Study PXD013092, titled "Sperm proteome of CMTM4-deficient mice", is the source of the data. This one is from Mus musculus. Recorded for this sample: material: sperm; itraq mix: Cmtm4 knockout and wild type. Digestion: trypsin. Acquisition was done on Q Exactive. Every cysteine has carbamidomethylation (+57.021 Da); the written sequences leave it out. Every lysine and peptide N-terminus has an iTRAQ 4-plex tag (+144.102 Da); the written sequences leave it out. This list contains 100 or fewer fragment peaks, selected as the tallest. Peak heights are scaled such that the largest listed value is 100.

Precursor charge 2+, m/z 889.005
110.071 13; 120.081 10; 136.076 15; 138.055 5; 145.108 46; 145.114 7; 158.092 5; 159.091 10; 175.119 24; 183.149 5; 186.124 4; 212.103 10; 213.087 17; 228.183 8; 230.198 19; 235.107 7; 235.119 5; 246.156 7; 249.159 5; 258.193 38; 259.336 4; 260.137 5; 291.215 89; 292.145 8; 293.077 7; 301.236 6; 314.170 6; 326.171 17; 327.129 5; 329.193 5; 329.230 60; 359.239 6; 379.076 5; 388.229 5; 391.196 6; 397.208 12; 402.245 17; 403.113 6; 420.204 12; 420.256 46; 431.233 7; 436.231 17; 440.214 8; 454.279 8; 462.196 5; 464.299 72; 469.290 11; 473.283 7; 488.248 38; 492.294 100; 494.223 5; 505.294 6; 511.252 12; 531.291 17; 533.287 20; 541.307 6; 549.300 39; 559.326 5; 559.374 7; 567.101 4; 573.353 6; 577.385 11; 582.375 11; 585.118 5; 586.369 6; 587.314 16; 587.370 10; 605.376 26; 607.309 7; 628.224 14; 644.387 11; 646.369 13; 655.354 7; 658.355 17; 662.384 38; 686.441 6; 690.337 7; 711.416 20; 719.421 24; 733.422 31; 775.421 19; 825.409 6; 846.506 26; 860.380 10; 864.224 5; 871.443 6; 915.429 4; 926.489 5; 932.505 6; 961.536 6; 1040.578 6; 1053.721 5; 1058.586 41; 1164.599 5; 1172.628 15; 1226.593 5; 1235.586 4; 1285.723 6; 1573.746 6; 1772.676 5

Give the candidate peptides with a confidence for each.
LAYINPDLALEEK - 99%

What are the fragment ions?
mz,ion
492.294,b3
291.215,y1
464.299,a3
329.230,b2
145.108,whole tag
420.256,y2
1058.586,y8
549.300,y3
488.248,int. YINP
258.193,b1
662.384,y4
733.422,y5
846.506,y6
605.376,b4
719.421,b5
230.198,a1
402.245,y2-H2O
326.171,int. PDL
531.291,y3-H2O
213.087,int. PD
136.076,Y immonium
1172.628,y9
397.208,int. PDLA
577.385,a4
587.370,b4-H2O
212.103,int. NP
440.214,int. INPD
235.107,int. AY
314.170,int. ALE
301.236,a2
961.536,y7
391.196,int. YIN
1040.578,y8-H2O
1285.723,y10
327.129,int. NPD

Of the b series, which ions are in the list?
b1, b2, b3, b4 and b5.

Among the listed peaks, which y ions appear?
y1, y2, y3, y4, y5, y6, y7, y8, y9 and y10.

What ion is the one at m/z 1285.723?
At m/z 1285.723 the ion is y10, which denotes the last 10 residues (INPDLALEEK), charge 1+.